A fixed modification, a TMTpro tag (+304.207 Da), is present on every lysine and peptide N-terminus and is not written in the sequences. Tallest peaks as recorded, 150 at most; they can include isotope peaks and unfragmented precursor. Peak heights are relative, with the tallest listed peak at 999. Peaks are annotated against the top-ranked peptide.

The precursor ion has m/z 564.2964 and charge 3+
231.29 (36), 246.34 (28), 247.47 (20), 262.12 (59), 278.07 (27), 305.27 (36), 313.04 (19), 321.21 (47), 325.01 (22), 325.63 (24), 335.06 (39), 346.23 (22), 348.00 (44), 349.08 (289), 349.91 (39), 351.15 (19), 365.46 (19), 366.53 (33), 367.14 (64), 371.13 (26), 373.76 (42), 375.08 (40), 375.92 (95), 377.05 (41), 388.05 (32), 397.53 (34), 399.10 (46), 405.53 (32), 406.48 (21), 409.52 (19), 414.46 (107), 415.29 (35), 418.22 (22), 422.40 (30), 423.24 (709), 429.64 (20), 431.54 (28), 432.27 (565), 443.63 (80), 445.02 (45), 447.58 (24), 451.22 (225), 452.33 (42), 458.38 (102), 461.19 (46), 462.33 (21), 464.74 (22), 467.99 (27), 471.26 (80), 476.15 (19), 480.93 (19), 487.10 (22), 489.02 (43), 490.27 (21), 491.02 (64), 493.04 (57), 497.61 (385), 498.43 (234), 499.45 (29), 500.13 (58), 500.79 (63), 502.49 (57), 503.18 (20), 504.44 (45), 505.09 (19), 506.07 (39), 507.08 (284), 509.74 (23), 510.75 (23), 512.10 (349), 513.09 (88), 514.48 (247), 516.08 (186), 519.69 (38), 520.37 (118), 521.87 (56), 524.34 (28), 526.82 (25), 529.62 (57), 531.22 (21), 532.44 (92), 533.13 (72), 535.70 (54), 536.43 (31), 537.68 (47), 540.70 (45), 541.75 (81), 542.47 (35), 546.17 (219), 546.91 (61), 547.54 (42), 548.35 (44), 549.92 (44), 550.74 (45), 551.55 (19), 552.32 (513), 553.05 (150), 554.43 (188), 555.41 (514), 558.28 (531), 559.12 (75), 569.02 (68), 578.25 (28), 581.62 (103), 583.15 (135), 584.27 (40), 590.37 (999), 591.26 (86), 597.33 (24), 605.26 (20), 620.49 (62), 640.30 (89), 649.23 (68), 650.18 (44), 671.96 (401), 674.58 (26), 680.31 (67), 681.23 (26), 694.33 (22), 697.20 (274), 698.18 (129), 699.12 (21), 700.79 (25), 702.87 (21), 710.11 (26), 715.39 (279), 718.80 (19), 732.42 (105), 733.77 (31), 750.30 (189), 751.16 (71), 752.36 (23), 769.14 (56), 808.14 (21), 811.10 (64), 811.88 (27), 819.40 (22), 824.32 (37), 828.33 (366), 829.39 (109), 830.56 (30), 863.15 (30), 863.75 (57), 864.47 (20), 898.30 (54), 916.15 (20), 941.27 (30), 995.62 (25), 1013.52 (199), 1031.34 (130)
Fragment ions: 262.12 is y2 +SR | 349.08 is y3 +S | 512.10 is y4 +Y | 583.15 is y5 +A | 697.20 is y6 +N | 828.33 is y7 +M | 414.46 is y7^2 | 941.27 is y8 +L | 471.26 is y8^2 | 507.08 is b2 +TT | 578.25 is b3 +A | 649.23 is b4 +A | 750.30 is b5 +T | 432.27 is b6^2 +L | 497.61 is b7^2 +M | 590.37 is b9^2 +NA | 671.96 is b10^2 +Y | 715.39 is b11^2 +S | 423.24 is b6-18^2 | 558.28 is precursor-18^3 | 513.09 is y4 iso1 | 584.27 is y5 iso1 | 698.18 is y6 iso1 | 751.16 is b5 iso1 | 829.39 is y7 iso1
Plausible peptides:
1. TTAATLMNAYSSR (0.99)
Calculated mass: 1689.8681 Da
Precursor error: -0.4 ppm
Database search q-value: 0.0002
Protein match: Kinesin-like protein KIF11 (KIF11, P52732)
Precursor neutral mass: 1689.867 Da

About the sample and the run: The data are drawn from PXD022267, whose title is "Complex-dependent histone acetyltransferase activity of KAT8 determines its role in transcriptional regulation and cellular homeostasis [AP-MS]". The sample is from Homo sapiens. Sample conditions: strain: THP-1; material: cells, anti-FLAG immunoprecipitate; treatment: anti-FLAG pull-down; mixed bait: parental, FLAG-KANSL2, FLAG-KANSL3, FLAG-KAT8. The protein sample was treated with trypsin for digestion. These are CID spectra acquired on Orbitrap Fusion Lumos. Low-resolution MS/MS; allow 0.5 m/z on fragment masses.